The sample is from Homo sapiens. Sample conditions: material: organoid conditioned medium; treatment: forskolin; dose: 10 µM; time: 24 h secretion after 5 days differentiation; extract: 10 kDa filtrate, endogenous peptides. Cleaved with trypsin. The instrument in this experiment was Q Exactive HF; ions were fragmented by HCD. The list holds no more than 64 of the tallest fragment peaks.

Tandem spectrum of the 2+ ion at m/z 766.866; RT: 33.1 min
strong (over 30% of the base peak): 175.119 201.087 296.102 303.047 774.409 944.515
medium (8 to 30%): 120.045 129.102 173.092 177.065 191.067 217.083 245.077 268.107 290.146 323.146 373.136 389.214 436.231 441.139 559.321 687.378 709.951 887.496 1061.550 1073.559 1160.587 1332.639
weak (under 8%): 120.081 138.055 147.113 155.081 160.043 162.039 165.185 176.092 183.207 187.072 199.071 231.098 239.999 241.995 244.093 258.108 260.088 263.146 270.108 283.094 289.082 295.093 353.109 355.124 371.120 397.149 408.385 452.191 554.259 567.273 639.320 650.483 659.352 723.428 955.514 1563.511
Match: AEGDSEGLSQGLVDR
Chance of being right: 0.99
Modified residues: none
Chemical formula: C61H101N19O27
Share of listed intensity explained: 46%
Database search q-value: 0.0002
Protein: Chromogranin-A (CHGA, P10645)
Residues: 199-213
Species: Homo sapiens
Observed mass: 1531.717 Da
Termini: one end was not made by the enzyme
Annotated peaks:
- 175.119: y1
- 290.146: y2
- 389.214: y3
- 559.321: y5
- 687.378: y6
- 774.409: y7
- 887.496: y8
- 944.515: y9
- 1073.559: y10
- 1160.587: y11
- 1332.639: y13
- 201.087: b2
- 258.108: b3
- 373.136: b4
- 355.124: b4-H2O
- 173.092: a2
- 187.072: internal EG
- 199.071: internal SE-H2O
- 217.083: internal SE
- 260.088: internal GDS